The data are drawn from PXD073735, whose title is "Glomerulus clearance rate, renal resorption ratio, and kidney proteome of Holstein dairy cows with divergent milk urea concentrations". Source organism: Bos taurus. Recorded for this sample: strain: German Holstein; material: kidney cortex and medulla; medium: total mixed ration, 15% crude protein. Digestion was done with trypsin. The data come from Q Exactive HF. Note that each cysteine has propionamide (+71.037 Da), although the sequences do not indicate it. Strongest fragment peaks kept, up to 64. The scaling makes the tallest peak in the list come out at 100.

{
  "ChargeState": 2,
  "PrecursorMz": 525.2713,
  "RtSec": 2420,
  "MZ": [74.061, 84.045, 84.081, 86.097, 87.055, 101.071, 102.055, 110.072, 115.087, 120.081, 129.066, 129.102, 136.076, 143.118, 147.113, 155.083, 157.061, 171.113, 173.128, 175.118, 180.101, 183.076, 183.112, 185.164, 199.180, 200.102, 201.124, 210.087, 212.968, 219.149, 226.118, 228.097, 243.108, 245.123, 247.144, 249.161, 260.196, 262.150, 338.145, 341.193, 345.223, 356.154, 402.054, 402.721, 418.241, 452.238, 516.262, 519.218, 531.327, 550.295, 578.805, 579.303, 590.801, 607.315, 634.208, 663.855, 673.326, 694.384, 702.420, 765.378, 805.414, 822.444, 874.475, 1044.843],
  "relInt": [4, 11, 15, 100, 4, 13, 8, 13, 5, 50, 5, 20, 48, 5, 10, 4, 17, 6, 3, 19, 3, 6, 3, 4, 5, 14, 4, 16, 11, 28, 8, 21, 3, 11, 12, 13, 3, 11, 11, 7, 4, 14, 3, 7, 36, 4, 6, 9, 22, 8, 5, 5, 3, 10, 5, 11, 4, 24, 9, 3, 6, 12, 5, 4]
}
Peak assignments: 175.118 -> y1 +R | 262.150 -> y2 +S | 418.241 -> y4 +GV | 531.327 -> y5 +L | 694.384 -> y6 +Y | 822.444 -> y7 +Q | 157.061 -> b1 +(fo)-Q | 228.097 -> b2 +A | 356.154 -> b3 +Q | 519.218 -> b4 +Y | 245.123 -> y2-NH3 | 805.414 -> y7-NH3 | 402.721 -> y7-H2O++ | 210.087 -> b2-H2O | 338.145 -> b3-H2O | 129.066 -> a1 | 200.102 -> a2 | 516.262 -> precursor-H2O++ | 143.118 -> int LG-CO | 171.113 -> int LG | 84.045 -> imm. Q-NH3 | 86.097 -> imm. L/I | 101.071 -> imm. Q | 136.076 -> imm. Y
Peptide matches:
1. (fo)-QAQYLGVSR (prob. 0.90)
Molecular formula: C45H72N14O15 | Monoisotopic mass: 1048.5302 Da | Bond coverage: 7 of 8 | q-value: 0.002 | Taxon: Bos taurus